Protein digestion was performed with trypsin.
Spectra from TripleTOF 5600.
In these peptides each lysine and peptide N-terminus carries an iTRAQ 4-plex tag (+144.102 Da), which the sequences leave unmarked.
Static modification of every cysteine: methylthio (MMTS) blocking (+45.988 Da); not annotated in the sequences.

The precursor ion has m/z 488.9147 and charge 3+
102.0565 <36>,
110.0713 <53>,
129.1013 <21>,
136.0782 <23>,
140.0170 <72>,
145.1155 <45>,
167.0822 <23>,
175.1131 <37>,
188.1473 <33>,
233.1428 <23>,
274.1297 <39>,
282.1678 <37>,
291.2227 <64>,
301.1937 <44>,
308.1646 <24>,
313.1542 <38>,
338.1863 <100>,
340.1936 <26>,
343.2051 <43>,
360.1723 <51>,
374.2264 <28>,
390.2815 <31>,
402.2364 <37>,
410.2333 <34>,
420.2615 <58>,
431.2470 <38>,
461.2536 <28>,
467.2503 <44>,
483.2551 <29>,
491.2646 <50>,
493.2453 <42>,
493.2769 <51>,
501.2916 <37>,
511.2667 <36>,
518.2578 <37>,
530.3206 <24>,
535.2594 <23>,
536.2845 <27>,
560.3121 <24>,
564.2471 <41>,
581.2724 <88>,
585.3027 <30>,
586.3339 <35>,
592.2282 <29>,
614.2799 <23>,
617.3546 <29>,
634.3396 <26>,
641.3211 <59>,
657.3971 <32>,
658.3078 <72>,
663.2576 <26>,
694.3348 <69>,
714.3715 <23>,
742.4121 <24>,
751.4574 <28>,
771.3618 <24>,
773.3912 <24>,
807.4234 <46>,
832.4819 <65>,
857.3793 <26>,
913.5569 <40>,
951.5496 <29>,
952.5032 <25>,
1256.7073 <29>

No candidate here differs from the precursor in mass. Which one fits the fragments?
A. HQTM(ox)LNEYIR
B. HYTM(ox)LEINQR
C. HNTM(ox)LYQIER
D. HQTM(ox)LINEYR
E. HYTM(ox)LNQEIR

D fits best.

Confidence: near certain, 99%
Fragment assignments: y(2) (338.1863) | y(4) (581.2724) | b(4) (658.3078) | immonium H (110.0713) | y(6) (807.4234) | y(4)-NH3 (564.2471) | b(1) (282.1678) | b(3) (511.2667) | b(2) (410.2333) | immonium Y (136.0782)